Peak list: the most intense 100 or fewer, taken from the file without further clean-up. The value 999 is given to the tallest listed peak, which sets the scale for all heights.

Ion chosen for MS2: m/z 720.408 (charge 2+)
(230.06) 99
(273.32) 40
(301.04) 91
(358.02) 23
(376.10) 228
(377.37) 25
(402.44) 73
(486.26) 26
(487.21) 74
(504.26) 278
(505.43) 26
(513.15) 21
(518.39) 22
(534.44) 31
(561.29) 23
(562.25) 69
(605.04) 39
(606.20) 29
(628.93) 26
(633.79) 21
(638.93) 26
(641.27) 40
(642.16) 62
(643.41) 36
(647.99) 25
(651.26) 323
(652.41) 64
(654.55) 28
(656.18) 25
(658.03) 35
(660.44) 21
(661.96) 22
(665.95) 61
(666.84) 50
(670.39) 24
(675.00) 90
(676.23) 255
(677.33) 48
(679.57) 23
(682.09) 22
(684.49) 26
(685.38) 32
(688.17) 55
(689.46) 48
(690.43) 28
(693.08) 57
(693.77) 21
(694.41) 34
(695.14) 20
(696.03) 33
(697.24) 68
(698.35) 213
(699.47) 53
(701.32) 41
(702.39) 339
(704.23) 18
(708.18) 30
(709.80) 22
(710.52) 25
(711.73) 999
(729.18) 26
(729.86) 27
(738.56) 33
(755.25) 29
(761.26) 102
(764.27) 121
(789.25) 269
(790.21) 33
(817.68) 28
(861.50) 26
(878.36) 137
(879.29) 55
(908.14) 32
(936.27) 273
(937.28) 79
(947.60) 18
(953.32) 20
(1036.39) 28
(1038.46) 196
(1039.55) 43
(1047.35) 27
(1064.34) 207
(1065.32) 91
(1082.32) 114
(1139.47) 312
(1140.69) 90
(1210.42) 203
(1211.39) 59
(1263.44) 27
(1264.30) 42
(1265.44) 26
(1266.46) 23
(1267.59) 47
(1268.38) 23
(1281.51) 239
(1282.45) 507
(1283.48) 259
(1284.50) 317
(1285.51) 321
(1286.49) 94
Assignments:
precursor-H2O++: 711.73
y3: 651.26
y7: 1139.47
y2: 504.26
b6: 936.27
b5: 789.25
b4: 676.23
y1: 376.10
b7: 1064.34
y6: 1038.46
y5: 878.36
y4: 764.27
a5: 761.26
b7 M+1: 1065.32
b1: 301.04
b6 M+1: 937.28
y2-NH3: 487.21
b3: 562.25
y3 M+1: 652.41
y5 M+1: 879.29
b4 M+1: 677.33
y6 M+1: 1039.55
b5 M+1: 790.21
a7: 1036.39
b7-NH3: 1047.35
y2-H2O: 486.26
y2 M+1: 505.43
Best candidate: [TMT6plex]-ATC[Carbamidomethyl]NLFQK[TMT6plex]
How sure: 0.99
Elemental formula: C58[13C]8H108N14[15N]2O17S | Calculated mass: 1438.8008 Da | Protein match: Vacuolar-sorting protein BRO1 (BRO1, P48582) | Residues: 212-219 | Protein's organism: Saccharomyces cerevisiae | Order not shown by the fragments: none

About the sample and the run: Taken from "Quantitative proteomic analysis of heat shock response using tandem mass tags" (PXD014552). Species: Saccharomyces cerevisiae. The sample: run type: fraction series; method: TMT 2-plex, multinotch SPS-MS3, Orbitrap Fusion; fraction: fraction 4. MS2 resolution: low (0.5 m/z tolerance).